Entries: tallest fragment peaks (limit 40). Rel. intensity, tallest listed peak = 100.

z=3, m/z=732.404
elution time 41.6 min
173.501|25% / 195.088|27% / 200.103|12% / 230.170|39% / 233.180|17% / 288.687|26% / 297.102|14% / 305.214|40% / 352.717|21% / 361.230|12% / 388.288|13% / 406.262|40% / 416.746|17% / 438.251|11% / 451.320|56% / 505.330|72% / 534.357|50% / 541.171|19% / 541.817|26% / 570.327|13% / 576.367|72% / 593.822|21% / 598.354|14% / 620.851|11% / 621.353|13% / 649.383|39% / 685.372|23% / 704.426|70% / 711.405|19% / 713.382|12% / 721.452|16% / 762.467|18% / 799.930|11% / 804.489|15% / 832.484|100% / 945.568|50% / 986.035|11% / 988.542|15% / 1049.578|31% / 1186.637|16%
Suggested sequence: (tmtpro)-TVAQQIHGTEIDM(ox)K(tmtpro), 99%
Cleavages seen: 13 of 13
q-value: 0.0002
Source protein: Guanylate cyclase soluble subunit beta-1 (Gucy1b1, P20595)
Protein's organism: Rattus norvegicus
Observed mass: 2194.190 Da
Ion assignments: 195.088 [int. HG], 200.103 [int. AQ], 305.214 [whole tag], 406.262 [b1], 451.320 [y1], 505.330 [b2], 534.357 [y2-CH4SO], 541.817 [b7^2], 570.327 [b8^2], 576.367 [b3], 598.354 [y2], 620.851 [b9^2], 621.353 [b9^2 isotope], 649.383 [y3-CH4SO], 685.372 [b10^2], 704.426 [b4], 713.382 [y3], 762.467 [y4-CH4SO], 804.489 [a5], 832.484 [b5], 945.568 [b6], 1049.578 [y7-CH4SO], 1186.637 [y8-CH4SO]

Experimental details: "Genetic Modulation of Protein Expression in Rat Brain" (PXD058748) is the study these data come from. Species sampled: Rattus norvegicus. Experimental condition: material: whole brain. Peptides were produced with trypsin as the protease. The mass spectrometer used was Orbitrap Fusion, with HCD as the fragmentation method.